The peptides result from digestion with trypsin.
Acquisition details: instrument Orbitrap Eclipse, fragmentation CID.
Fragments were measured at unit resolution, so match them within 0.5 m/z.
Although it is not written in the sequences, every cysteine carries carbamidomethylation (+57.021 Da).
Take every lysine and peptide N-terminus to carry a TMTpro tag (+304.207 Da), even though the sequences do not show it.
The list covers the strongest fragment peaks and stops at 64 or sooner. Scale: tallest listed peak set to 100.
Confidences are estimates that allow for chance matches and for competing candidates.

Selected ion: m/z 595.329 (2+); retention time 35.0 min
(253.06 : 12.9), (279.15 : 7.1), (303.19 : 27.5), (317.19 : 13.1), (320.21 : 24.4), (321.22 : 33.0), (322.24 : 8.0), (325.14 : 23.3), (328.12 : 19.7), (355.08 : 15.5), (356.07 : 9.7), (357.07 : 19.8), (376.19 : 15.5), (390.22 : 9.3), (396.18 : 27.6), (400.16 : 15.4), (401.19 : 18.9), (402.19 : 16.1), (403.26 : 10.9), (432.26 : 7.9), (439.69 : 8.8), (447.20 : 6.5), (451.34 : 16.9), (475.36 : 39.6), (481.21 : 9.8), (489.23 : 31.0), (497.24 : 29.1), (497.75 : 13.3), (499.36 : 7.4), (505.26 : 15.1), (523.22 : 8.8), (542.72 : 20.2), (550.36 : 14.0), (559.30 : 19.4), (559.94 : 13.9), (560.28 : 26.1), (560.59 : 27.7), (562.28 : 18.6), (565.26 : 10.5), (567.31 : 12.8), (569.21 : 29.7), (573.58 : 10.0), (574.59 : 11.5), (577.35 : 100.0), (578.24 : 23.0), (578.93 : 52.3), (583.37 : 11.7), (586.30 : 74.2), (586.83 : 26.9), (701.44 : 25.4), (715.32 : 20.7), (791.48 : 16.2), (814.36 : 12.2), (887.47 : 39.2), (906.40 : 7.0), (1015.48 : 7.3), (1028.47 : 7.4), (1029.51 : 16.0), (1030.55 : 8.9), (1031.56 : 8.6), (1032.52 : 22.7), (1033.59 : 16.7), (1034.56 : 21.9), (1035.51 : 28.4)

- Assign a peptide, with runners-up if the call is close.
  1. AVPEGEQR (99%)

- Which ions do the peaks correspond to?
  y2 = 303.19, b1 = 376.19, y3 = 432.26, a2 = 447.20, b2 = 475.36, y4 = 489.23, parent-H2O++ = 586.30, b4 = 701.44, y6 = 715.32, y7 = 814.36, b6 = 887.47, b7 = 1015.48